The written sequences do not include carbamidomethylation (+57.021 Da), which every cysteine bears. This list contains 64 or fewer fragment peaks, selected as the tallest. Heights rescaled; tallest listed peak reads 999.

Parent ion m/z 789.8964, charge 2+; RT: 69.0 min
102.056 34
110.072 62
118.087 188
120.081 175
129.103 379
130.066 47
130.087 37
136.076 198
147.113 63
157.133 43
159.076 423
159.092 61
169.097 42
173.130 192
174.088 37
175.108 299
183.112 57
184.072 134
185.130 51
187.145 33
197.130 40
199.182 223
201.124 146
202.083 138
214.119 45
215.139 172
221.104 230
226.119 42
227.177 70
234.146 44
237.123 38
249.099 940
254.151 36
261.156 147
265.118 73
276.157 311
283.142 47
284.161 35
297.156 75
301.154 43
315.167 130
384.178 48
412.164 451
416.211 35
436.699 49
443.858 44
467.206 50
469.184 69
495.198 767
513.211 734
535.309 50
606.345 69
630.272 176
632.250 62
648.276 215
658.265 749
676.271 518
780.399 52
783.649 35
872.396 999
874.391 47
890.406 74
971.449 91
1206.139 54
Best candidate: (pyro)-QHYTYLTVNSITGV (high)
Formula: C72H107N17O23
Calculated monoisotopic mass: 1577.7726 Da
Explained intensity: 77%
Bonds covered: 8 of 13
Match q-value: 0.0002
Order not fixed by the main ion series: Q1-H2, L6-T7, V8-I11
Peak assignments:
110.072  imm. H
118.087  y1
136.076  imm. Y
159.076  TG internal
173.130  TV-CO internal
174.088  NS-CO internal
175.108  y2
183.112  TV-H2O internal
184.072  NS-H2O internal
187.145  LT-CO internal
197.130  LT-H2O internal
201.124  TV internal
202.083  NS internal
214.119  VN internal
215.139  LT internal
221.104  a2
237.123  YT-CO internal
249.099  b2
265.118  YT internal
276.157  y3
297.156  TVN-H2O internal
315.167  TVN internal
412.164  b3
436.699  b7-H2O++
495.198  b4-H2O
513.211  b4
648.276  a5
658.265  b5-H2O
676.271  b5
872.396  b7-H2O
890.406  b7

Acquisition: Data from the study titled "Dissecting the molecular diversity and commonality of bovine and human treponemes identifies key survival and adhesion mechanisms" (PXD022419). Sample details: material: cell pellet. Protease: trypsin. Measurements were performed with Q Exactive as the instrument.